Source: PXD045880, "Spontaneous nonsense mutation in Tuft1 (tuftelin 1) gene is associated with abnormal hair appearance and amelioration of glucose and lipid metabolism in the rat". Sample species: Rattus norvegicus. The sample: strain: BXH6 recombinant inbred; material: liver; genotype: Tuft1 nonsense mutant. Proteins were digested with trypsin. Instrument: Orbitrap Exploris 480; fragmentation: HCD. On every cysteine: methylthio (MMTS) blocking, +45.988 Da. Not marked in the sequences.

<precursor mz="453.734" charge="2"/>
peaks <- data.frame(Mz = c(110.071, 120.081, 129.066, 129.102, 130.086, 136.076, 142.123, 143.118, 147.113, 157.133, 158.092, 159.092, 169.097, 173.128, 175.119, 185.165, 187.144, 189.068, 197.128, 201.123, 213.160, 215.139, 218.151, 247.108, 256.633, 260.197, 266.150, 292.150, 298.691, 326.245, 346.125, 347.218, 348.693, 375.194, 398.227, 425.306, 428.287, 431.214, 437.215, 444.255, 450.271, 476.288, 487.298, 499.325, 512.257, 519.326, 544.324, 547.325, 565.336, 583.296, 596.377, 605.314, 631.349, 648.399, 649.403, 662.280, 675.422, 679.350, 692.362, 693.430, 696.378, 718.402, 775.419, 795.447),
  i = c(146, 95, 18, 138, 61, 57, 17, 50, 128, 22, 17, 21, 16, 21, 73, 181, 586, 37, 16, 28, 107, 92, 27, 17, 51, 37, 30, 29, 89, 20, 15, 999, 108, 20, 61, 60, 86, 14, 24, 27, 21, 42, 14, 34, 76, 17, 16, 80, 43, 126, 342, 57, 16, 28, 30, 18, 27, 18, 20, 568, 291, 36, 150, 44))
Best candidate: MGLSEEIK (probable)
Bonds covered: 5 of 7
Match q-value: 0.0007
Peak labels: 129.102: y1-H2O; 130.086: y1-NH3; 147.113: y1; 189.068: b2; 260.197: y2; 605.314: y5; 718.402: y6; 775.419: y7